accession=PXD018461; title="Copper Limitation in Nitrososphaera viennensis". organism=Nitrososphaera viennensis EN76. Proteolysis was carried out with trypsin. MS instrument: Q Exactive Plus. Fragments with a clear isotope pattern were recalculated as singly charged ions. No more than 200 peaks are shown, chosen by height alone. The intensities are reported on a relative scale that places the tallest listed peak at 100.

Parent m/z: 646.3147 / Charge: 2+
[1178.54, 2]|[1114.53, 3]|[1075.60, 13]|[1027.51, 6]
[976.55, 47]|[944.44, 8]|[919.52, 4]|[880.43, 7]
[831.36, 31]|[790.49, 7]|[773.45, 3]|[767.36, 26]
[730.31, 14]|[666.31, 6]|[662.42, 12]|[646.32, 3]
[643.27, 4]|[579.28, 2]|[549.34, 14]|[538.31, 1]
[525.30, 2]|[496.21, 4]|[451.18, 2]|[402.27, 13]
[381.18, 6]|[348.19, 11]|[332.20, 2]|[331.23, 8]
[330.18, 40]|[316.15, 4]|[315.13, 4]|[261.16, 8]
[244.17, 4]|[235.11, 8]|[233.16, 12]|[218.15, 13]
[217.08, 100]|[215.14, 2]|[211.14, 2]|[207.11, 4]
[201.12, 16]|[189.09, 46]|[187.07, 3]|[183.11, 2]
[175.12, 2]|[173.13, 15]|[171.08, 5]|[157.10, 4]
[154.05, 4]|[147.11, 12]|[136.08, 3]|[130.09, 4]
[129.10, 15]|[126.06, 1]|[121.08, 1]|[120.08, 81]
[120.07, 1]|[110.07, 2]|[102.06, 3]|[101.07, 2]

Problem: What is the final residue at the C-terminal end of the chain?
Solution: K, that is, lysine.

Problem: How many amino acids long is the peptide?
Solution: It has 11 residues.

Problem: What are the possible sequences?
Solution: LSFLTSFDSM[Oxidation]K
Conf.: 0.99

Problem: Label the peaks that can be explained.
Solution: 120.08 = imm F, 121.08 = imm F M+1, 129.10 = y1-H2O, 130.09 = y1-NH3, 147.11 = y1, 173.13 = a2, 183.11 = b2-H2O, 201.12 = b2, 330.18 = b3-H2O, 348.19 = b3, 381.18 = y3, 451.18 = TSFD internal, 496.21 = y4, 579.28 = y5-CH4SO, 643.27 = y5, 666.31 = y6-CH4SO, 730.31 = y6, 767.36 = y7-CH4SO, 831.36 = y7, 880.43 = y8-CH4SO, 944.44 = y8, 1027.51 = y9-CH4SO, 1178.54 = y10

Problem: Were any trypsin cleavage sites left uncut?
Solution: No, none.

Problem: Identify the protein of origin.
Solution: Uncharacterized protein (NVIE_005330, A0A060HDC1), residues 111 to 121.

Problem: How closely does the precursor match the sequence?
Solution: The m/z calculates to 646.3156, so the error is -1.3 ppm.

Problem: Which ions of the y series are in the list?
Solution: y1, y3, y4, y5, y6, y7, y8 and y10.